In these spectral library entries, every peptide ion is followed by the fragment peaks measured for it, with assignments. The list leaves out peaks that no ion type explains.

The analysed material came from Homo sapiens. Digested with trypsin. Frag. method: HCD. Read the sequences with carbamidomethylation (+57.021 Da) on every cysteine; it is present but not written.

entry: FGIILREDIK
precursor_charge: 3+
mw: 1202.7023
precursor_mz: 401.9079
moz: [886.534,869.515,773.449,756.431,755.438,660.364,528.823,514.261,443.770,284.198,260.196,242.186,227.176,205.097,199.180,177.102,171.113,147.113,143.118,130.086,129.102,120.081]
intensity: [57,12,50,13,13,11,24,58,13,18,167,26,17,36,32,34,24,230,126,148,193,999]
annotation: ["y7","y7-NH3","y6","y6-NH3","y6-H2O","y5","y9²⁺","internal-LRED","y7²⁺","internal-GII","y2","y2-H2O","internal-II","b2","internal-II-CO","a2","internal-GI","y1","internal-GI-CO","y1-NH3","y1-H2O","imm(F)"]
Confidence: confident, 99%

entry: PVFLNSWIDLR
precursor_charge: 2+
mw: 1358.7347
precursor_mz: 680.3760
moz: [1163.623,1146.598,1016.555,999.523,903.469,844.435,789.428,702.398,554.298,516.314,457.282,429.288,403.231,344.198,288.203,261.160,247.145,233.165,197.129,175.120,169.134,159.092,120.081]
intensity: [999,76,426,31,651,22,350,170,26,86,91,97,64,450,791,37,25,80,641,153,911,66,219]
annotation: ["y9","y9-NH3","y8","y8-NH3","y7","b7","y6","y5","b5-NH3","y4","b4","a4","y3","b3","y2","internal-FL","internal-VF","internal-FL-CO","b2","y1","a2","imm(W)","imm(F)"]
Confidence: confident, 99%